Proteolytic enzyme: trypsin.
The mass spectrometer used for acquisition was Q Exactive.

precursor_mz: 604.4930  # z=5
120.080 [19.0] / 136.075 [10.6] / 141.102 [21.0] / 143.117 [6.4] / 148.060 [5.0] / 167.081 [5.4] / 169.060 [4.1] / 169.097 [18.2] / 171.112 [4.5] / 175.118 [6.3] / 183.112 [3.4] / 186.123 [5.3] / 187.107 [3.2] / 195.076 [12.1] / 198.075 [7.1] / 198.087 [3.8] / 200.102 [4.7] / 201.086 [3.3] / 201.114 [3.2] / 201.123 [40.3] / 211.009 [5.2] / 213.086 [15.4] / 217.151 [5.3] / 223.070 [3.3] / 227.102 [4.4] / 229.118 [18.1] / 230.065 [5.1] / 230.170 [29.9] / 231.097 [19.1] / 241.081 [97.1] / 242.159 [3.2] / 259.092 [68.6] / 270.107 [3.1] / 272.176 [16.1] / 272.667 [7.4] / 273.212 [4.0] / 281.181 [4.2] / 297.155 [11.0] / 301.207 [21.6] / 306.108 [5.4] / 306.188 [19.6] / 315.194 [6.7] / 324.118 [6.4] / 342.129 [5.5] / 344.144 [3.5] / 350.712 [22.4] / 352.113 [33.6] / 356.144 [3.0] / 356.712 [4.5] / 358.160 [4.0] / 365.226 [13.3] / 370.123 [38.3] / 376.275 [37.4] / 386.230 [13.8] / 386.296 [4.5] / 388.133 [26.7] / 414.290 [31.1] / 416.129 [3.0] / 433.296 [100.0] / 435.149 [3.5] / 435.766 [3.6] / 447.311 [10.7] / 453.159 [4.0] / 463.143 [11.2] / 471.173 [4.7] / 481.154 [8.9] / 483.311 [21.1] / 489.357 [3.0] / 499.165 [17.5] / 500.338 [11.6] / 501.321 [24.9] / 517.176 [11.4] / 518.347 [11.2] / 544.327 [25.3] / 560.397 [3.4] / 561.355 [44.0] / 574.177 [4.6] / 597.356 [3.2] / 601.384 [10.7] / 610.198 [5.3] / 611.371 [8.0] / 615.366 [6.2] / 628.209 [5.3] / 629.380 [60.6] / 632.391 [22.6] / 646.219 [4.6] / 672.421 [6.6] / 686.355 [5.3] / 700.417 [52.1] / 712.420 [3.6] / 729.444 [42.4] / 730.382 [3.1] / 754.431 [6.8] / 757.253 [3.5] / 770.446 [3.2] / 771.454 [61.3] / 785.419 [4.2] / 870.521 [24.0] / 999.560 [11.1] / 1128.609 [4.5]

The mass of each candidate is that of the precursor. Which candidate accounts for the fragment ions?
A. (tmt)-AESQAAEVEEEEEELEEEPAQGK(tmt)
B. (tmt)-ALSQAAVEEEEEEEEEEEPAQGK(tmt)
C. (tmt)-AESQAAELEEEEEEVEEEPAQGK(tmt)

B, peptide (tmt)-ALSQAAVEEEEEEEEEEEPAQGK(tmt).

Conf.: 99%
Peaks accounted for:
433.296	y2
241.081	int. EE-H2O
259.092	int. EE
771.454	b6
629.380	b4
700.417	b5
561.355	y3
729.444	y5
201.123	int. LS
370.123	int. EEE-H2O
376.275	y1
414.290	b2
230.170	cleaved tag
388.133	int. EEE
544.327	y3-NH3
501.321	b3
870.521	b7
632.391	y4
301.207	b1
483.311	b3-H2O
141.102	int. PA-CO
231.097	int. EE-CO
169.097	int. PA
229.118	int. VE
365.226	y5++
517.176	int. EEEE
999.560	b8
297.155	int. PAQ
601.384	a4
611.371	b4-H2O
272.667	y3-NH3++
754.431	b6-NH3
672.421	a5
143.117	int. AV-CO
615.366	y4-NH3
217.151	y2++
200.102	int. QA
171.112	int. AV
356.712	y5-NH3++
1128.609	b9
386.296	a2
227.102	int. EP
281.181	y3++
273.212	a1
358.160	int. VEE
712.420	y5-NH3
183.112	int. LS-H2O
356.144	int. EEP